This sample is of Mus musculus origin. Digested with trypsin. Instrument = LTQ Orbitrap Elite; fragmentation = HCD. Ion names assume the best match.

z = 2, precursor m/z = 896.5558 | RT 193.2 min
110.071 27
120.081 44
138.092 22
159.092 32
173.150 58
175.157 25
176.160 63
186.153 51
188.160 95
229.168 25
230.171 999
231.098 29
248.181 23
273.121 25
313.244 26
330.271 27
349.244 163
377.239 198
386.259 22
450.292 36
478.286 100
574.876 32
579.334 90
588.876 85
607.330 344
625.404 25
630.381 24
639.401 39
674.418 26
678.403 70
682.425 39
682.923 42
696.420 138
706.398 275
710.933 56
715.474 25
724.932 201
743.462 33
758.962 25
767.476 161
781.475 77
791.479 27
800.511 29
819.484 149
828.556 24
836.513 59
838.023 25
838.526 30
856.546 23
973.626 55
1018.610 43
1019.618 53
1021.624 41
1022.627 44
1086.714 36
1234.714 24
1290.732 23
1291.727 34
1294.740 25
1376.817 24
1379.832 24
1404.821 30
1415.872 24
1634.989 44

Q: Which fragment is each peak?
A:
120.081 → F immonium
230.171 → whole tag
231.098 → internal TE
273.121 → internal TNG
349.244 → a(1)
377.239 → b(1)
450.292 → a(2)
478.286 → b(2)
579.334 → a(3)
588.876 → b(6)(2+)
607.330 → b(3)
630.381 → internal K(tmt)TNG
639.401 → b(7)(2+)
678.403 → a(4)
696.420 → b(8)(2+)
706.398 → b(4)
724.932 → b(9)(2+)
781.475 → b(10)(2+)
819.484 → b(5)
838.023 → b(11)(2+)
838.526 → b(11)(2+) M+1
973.626 → y(7)
1086.714 → y(8)
1415.872 → y(11)

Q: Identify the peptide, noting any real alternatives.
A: (tmt)-FTEVLK(tmt)TNGLLV
ID confidence: very high
Next best: none found

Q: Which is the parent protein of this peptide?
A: Large ribosomal subunit protein uL13 (Rpl13a, P19253), residues 192 to 203; number of other genes with the same peptide: 1.

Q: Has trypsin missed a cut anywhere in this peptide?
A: Yes: after K6 (1 in all).

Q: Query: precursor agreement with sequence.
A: Error in ppm: +3.3 (calculated m/z 896.5529).

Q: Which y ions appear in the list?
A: y7, y8 and y11.